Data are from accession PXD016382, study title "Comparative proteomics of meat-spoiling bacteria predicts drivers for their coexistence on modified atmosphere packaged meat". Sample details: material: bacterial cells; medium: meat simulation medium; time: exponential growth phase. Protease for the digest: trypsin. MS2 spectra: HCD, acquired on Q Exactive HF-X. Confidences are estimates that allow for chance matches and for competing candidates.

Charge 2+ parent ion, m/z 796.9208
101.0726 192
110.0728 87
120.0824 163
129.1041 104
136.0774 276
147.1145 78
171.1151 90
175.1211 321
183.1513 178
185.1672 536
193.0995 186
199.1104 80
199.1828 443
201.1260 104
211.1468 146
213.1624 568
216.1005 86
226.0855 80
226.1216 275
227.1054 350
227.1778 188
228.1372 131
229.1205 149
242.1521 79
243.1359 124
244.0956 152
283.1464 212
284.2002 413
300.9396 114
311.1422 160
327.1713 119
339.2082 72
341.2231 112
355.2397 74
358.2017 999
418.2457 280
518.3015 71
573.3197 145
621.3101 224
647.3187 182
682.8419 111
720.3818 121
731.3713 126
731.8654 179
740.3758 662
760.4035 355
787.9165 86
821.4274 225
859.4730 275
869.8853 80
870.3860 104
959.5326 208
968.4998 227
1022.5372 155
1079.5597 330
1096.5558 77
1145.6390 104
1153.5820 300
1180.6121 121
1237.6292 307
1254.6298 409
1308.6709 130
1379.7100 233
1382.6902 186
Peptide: LPQTGQFTVSLMDR - 99%
Modified residues: none
Chemical formula: C69H113N19O22S
Bonds covered: 10 of 13
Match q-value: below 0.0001
Residues whose order the peaks leave open: S10-D13
Ions assigned: y1 175.1211; y5 621.3101; y6 720.3818; y7 821.4274; y8 968.4998; y9 1096.5558; y10 1153.5820; y11 1254.6298; y12 1382.6902; y13++ 740.3758; b2 211.1468; b3 339.2082; y12-H2O++ 682.8419; y13-H2O++ 731.3713; y13-NH3++ 731.8654; a2 183.1513; prec-H2O++ 787.9165; int PQT 327.1713; imm. Q 101.0726; imm. F 120.0824